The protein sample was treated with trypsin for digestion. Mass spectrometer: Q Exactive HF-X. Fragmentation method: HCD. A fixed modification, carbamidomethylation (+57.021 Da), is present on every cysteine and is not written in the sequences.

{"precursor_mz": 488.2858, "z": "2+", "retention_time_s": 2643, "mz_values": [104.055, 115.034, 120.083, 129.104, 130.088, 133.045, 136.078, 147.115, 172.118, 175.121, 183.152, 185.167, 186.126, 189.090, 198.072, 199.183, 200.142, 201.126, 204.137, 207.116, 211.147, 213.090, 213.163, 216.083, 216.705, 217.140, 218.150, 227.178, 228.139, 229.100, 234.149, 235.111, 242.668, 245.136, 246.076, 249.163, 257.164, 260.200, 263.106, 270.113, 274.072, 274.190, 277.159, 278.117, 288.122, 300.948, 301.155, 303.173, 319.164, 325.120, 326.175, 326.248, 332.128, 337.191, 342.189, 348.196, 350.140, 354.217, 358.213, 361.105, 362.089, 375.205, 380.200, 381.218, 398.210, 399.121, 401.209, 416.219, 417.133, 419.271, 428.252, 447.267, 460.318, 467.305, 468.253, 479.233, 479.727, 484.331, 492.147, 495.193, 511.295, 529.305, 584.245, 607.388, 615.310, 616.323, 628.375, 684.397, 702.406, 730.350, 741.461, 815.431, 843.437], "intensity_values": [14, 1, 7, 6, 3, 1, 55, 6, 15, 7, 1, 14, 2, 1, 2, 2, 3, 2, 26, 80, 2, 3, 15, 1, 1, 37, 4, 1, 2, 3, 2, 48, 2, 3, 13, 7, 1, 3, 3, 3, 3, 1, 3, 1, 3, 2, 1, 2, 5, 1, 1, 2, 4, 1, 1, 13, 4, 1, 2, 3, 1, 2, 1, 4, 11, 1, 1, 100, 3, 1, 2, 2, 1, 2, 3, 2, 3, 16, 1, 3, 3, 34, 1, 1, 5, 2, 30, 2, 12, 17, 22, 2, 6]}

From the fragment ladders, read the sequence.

Converting the precursor at m/z 488.2858 (2+) to neutral mass gives 974.557 Da.

y series read C-terminus first; origin at water plus a proton (19.018):
y1 147.115: +128.097 = K
y2 204.137: +57.022 = G
y3 319.164: +115.027 = D
y4 416.219: +97.055 = P
y5 529.305: +113.086 = L/I
y6 628.375: +99.070 = V
y7 741.461: +113.086 = L/I
From: last y ion; to: whole peptide (MH+); difference: 234.10 = a mass that would fit A + Y, or F + S, or H + P

b ions, from the N-terminus, starting at a proton (1.007):
b2 235.111: +234.104 = a mass that would fit A + Y, or F + S, or H + P
b3 348.196: +113.085 = L/I
b4 447.267: +99.071 = V

So far the sequence reads {234.104}LVLPDGK, with masses in place of the unread parts. Read L as L or I.

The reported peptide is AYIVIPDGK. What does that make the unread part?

AY accounts for the 234.104 gap (calc. 234.100).
Calculated mass 974.544 Da; observed 974.557 Da.

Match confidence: 99%
What each peak is: 416.219: y4+ | 207.116: a2+ | 136.078: imm. Y | 235.111: b2+ | 529.305: y5+ | 628.375: y6+ | 204.137: y2+ | 741.461: y7+ | 213.163: int. IV | 185.167: int. IV-CO | 348.196: b3+ | 398.210: y4-H2O+ | 249.163: int. YI-CO | 129.104: y1-H2O+ | 147.115: y1+ | 319.164: y3+ | 511.295: y5-H2O+ | 277.159: int. YI | 270.113: int. PDG | 130.088: y1-NH3+ | 213.090: int. PD | 186.126: y2-H2O+ | 447.267: b4+ | 326.248: int. IVI | 211.147: int. IP | 326.175: int. IPD | 301.155: y3-H2O+ | 183.152: int. IP-CO | 419.271: a4+
Further peaks fit a co-eluting peptide: MIDFSYAK, 2+, precursor 487.74. Ions: 245.136: b2+ | 381.218: y3+ | 468.253: y4+ | 730.350: y6+ | 843.437: y7+